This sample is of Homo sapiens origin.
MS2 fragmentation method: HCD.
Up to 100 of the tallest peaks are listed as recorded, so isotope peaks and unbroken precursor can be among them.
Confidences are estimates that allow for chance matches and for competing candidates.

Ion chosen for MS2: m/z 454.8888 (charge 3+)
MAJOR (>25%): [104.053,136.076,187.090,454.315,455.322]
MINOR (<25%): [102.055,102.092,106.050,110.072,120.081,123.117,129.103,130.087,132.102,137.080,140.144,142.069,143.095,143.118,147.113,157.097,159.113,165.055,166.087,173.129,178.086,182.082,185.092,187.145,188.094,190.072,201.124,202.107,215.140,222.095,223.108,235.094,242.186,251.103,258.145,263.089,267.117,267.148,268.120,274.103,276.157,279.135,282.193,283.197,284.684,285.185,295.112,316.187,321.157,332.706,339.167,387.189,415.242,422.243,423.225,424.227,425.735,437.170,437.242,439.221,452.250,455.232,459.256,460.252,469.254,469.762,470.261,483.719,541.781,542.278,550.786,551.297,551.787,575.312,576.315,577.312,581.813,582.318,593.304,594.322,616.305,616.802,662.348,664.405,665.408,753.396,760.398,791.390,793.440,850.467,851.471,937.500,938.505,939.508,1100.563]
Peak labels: {"147.113": "y1 +K", "276.157": "y2 +E", "423.225": "y3 +F", "664.405": "y5 +LK", "332.706": "y5++", "793.440": "y6 +E", "850.467": "y7 +G", "425.735": "y7++", "937.500": "y8 +S", "469.254": "y8++", "1100.563": "y9 +Y", "550.786": "y9++", "616.305": "y10++ +M", "263.089": "b2 +MM", "129.103": "y1-H2O", "130.087": "y1-NH3", "258.145": "y2-H2O", "460.252": "y8-H2O++", "541.781": "y9-H2O++", "542.278": "y9-NH3++", "235.094": "a2", "223.108": "YS-CO internal", "242.186": "LK internal", "251.103": "YS internal", "267.117": "MY-CO internal", "274.103": "SGE internal", "295.112": "MY internal", "387.189": "SGEL internal", "437.170": "YSGE internal", "102.055": "E immonium", "104.053": "M immonium", "120.081": "F immonium", "136.076": "Y immonium", "137.080": "Y immonium iso1", "268.120": "MY-CO internal iso1", "424.227": "y3 iso1", "616.802": "y10++ iso1", "665.408": "y5 iso1", "851.471": "y7 iso1", "938.505": "y8 iso1", "939.508": "y8 iso2"}
Shortlist:
* MMYSGELKFEK | almost certain
Modified residues: none
Calculated monoisotopic mass: 1361.6359 Da
Mass error: +6.3 ppm
Bonds covered: 9 of 10
Order not fixed by the main ion series: L7-K8